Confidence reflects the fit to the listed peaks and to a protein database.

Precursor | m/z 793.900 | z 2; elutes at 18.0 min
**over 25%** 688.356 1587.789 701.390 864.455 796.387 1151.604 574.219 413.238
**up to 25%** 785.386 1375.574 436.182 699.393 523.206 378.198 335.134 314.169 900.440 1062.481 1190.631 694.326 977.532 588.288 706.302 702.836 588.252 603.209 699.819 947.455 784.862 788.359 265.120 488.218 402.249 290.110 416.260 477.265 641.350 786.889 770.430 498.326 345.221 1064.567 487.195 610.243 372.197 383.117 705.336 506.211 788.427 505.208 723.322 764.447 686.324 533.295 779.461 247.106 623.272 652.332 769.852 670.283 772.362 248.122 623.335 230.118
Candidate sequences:
1. NGYTSSIYGEIGLGR (90%)
PTMs: none; Elemental formula: C69H107N19O24; Protein match: Protein AST1 (AST1, P35183); Position in protein: 97-111; Species: Saccharomyces cerevisiae; Residues whose order the peaks leave open: N1-Y3, G9-I11, L13-R15
Fragment assignments:
345.22,y3
402.25,y4
701.39,y7
864.46,y8
977.53,y9
1064.57,y10
1151.60,y11
335.13,b3
436.18,b4
523.21,b5
610.24,b6
723.32,b7
505.21,b5-H2O
706.30,b7-NH3
785.39,prec-NH3++
Likely co-fragmented peptide: ALEVLDC(cam)VPNVSGSK [z=2] - b3 314.17, y4 378.20, b4 413.24, y5 477.27, b6 641.35, y7 688.36, b8 900.44, y9 947.46, y10 1062.48

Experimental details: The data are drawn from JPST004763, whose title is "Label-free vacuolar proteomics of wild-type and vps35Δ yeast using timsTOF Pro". Organism of origin: Saccharomyces cerevisiae. Experimental condition: strain: BY4741; material: isolated vacuoles; genotype: vps35 deletion; time: stationary phase. Digestion protease: trypsin. The spectra were recorded on timsTOF Pro.